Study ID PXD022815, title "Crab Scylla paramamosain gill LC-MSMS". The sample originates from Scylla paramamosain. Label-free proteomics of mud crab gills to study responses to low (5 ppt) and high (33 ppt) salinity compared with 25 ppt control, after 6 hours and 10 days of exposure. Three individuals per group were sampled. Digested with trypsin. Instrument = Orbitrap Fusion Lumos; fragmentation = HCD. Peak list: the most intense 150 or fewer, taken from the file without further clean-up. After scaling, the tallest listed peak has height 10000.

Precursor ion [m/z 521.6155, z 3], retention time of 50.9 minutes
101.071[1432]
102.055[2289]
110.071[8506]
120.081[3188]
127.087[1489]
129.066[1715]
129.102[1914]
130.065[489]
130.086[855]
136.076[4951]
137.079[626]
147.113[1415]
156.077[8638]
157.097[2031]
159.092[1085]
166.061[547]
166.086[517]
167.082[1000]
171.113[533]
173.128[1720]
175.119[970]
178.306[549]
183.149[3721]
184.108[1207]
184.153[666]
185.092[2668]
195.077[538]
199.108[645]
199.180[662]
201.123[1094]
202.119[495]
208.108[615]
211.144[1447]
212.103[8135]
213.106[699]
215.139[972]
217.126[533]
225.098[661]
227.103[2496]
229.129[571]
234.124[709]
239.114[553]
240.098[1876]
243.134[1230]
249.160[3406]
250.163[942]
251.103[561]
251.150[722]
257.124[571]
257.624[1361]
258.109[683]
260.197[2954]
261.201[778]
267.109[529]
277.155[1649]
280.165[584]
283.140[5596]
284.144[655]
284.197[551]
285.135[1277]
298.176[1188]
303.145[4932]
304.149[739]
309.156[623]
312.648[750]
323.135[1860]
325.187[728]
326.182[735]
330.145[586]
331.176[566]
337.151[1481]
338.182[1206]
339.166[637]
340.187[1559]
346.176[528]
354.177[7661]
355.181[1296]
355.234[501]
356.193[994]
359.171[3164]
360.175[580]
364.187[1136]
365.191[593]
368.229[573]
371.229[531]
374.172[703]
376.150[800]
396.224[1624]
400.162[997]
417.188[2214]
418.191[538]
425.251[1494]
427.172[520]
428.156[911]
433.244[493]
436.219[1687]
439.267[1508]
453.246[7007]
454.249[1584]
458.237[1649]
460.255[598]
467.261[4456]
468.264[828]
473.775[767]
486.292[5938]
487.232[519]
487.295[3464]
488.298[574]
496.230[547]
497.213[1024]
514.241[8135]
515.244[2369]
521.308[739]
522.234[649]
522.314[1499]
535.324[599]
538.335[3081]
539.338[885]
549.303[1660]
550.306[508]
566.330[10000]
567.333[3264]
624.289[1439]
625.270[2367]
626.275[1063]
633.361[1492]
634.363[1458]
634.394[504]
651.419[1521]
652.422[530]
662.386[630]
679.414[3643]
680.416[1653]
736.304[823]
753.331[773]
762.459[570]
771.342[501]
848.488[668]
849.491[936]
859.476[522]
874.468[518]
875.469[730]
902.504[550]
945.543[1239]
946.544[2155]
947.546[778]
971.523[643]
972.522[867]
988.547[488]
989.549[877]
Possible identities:
1. IPNAAVLLEQPNFH: 99%
Modified residues: none
Error: -0.4 ppm
Bonds covered: 11 of 13
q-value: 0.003
Cleavage: one end was not made by the enzyme
Identified fragments:
imm. Q	101.071
imm. E	102.055
imm. H	110.071
imm. F	120.081
y1	156.077
a2	183.149
a2 M+1	184.153
b2	211.144
internal-NAA	257.124
y4++	257.624
internal-PNA	283.140
internal-PNA M+1	284.144
internal-AVL	284.197
y2-H2O	285.135
y2	303.145
y2 M+1	304.149
b3	325.187
internal-PNAA	354.177
internal-PNAA M+1	355.181
internal-AAVL	355.234
internal-NAAV	356.193
internal-PNF	359.171
internal-PNF M+1	360.175
a4	368.229
b4	396.224
y3-NH3	400.162
y3	417.188
y3 M+1	418.191
a5	439.267
internal-PNAAV	453.246
internal-PNAAV M+1	454.249
b5	467.261
b5 M+1	468.264
internal-QPNF	487.232
y4-H2O	496.230
y4-NH3	497.213
y4	514.241
y4 M+1	515.244
a6	538.335
a6 M+1	539.338
b6-NH3	549.303
b6-NH3 M+1	550.306
b6	566.330
b6 M+1	567.333
y5-NH3	625.270
y5-NH3 M+1	626.275
a7	651.419
a7 M+1	652.422
b7-NH3	662.386
b7	679.414
b7 M+1	680.416
y6-H2O	753.331
y6	771.342